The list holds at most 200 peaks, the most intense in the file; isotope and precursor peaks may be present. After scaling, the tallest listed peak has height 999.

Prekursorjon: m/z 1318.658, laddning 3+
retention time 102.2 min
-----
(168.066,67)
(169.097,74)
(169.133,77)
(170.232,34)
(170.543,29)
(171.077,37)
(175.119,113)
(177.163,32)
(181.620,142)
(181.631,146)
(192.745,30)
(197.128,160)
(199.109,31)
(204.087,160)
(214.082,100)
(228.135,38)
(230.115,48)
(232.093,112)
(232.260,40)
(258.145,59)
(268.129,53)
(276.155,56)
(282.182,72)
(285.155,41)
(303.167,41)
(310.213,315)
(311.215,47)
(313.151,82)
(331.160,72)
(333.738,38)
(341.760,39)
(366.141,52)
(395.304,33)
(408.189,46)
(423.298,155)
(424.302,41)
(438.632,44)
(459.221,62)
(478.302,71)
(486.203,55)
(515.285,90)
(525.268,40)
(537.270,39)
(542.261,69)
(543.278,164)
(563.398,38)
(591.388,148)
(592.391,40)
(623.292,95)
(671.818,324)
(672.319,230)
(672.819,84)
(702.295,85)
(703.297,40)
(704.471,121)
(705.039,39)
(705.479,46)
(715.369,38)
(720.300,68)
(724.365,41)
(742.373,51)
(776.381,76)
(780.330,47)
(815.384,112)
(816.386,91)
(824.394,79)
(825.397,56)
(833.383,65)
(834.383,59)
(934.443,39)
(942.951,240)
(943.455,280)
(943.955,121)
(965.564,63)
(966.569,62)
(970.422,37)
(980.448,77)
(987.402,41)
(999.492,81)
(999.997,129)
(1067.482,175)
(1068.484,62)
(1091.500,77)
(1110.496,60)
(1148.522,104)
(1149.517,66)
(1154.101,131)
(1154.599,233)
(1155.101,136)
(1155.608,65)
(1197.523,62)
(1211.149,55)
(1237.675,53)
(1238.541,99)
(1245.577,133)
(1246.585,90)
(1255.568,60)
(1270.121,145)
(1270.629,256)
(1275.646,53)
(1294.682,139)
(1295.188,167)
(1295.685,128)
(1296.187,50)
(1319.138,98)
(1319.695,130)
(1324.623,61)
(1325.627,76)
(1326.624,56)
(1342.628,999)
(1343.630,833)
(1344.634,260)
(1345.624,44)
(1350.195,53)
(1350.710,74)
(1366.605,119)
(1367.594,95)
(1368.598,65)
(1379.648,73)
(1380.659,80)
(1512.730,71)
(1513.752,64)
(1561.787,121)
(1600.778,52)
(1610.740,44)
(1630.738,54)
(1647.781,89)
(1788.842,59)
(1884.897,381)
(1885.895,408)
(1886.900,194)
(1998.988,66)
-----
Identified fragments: internal PA (169.097), internal PV-CO (169.133), internal PV (197.128), internal PT (199.109), b3-H2O (214.082), internal VQ (228.135), internal QT (230.115), b3 (232.093), y2-H2O (258.145), y2 (276.155), internal PAL (282.182), a4 (303.167), internal LPV (310.213), internal LPV isotope (311.215), b4-H2O (313.151), b4 (331.160), internal LPVL (423.298), internal LPVL isotope (424.302), b5 (459.221), internal PALPV (478.302), b6-H2O (542.261), internal PTSSGL (543.278), internal PALPVL (591.388), internal PALPVL isotope (592.391), y10^2+ (623.292), y11^2+ (671.818), y11^2+ isotope (672.319), y11^2+ 2nd isotope (672.819), b7-H2O (702.295), b7-H2O isotope (703.297), b7 (720.300), y6 (776.381), b8 (833.383), b8 isotope (834.383), y17-NH3^2+ (934.443), y17^2+ (942.951), y17^2+ isotope (943.455), y17^2+ 2nd isotope (943.955), b9 (980.448), y18^2+ (999.492), y18^2+ isotope (999.997), y8 (1091.500), y9 (1148.522), y9 isotope (1149.517), y21^2+ (1154.101), y21^2+ isotope (1154.599), y21^2+ 2nd isotope (1155.101), y21^2+ 3rd isotope (1155.608), b11 (1238.541), y10 (1245.577), y10 isotope (1246.585), y34^3+ (1270.629), y24^2+ (1294.682), y24^2+ isotope (1295.188), y24^2+ 2nd isotope (1295.685), y24^2+ 3rd isotope (1296.187), y11-H2O (1324.623), y11-H2O isotope (1325.627), y11-H2O 2nd isotope (1326.624), y11 (1342.628), y11 isotope (1343.630), y11 2nd isotope (1344.634), y25-NH3^2+ (1350.195), b12 (1366.605), y13 (1512.730), b15-NH3 (1630.738), b15 (1647.781), y17 (1884.897), y17 isotope (1885.895), y17 2nd isotope (1886.900)
Likeliest peptide: SGSVQTC[Carbamidomethyl]IFEEQPALPVLLPTSSGLPPGWEEKQDEK
Reliability: 0.99
Alternative assignments: none close
Calculated mass: 3952.9404 Da; Intensity explained: 70%; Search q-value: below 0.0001; Observed mass: 3952.952 Da; Order not fixed by the main ion series: S1-G2, T6-C7, P13-L15, P16-L18, P20-S23, G24-L25, W29-E30, E31-D34, E35-K36

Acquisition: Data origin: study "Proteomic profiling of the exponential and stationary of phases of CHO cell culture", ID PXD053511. The sample derives from Cricetulus griseus. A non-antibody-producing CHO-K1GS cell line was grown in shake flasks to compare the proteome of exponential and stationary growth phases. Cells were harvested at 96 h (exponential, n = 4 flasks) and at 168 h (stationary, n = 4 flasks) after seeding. The sample: strain: CHO-K1GS (non-antibody producing); material: cell pellet; medium: CD FortiCHO with 4 mM L-glutamine; treatment: cycloheximide before harvest; dose: 100 µg/ml for 5 min; time: 96 h (exponential phase). The protein sample was treated with trypsin for digestion. Data were collected with HCD fragmentation on Orbitrap Eclipse.